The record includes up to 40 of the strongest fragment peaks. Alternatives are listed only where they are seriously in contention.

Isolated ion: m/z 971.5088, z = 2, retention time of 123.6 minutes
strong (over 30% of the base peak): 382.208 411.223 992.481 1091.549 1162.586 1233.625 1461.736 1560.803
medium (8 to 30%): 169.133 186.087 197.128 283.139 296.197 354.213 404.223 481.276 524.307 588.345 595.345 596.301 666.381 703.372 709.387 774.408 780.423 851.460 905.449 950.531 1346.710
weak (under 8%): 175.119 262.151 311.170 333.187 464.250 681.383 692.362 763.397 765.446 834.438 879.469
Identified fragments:
y1 +R: 175.119
y2 +S: 262.151
y3 +A: 333.187
y4 +A: 404.223
y6 +AL: 588.345
y7 +D: 703.372
y8 +A: 774.408
y9 +M: 905.449
y10 +S: 992.481
y11 +V: 1091.549
y12 +A: 1162.586
y13 +A: 1233.625
y14 +L: 1346.710
y15 +D: 1461.736
y16 +V: 1560.803
b2 +AN: 186.087
b3 +P: 283.139
b4 +V: 382.208
b5 +V: 481.276
b6 +D: 596.301
b7 +L: 709.387
b8 +A: 780.423
b9 +A: 851.460
b10 +V: 950.531
b5-NH3: 464.250
b7-NH3: 692.362
b8-NH3: 763.397
b9-NH3: 834.438
a4: 354.213
int PV-CO: 169.133
int PV: 197.128
int PVV: 296.197
int NPV: 311.170
int PVVD: 411.223
int PVVDL: 524.307
int PVVDLA: 595.345
Suggested sequence: ANPVVDLAAVSMADALAASR [99%]
Modified residues: none
Chemical formula: C82H140N24O28S
Calculated monoisotopic mass: 1940.9990 Da
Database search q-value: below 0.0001

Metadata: The sample was digested using trypsin. Instrument: Orbitrap Exploris 480, HCD.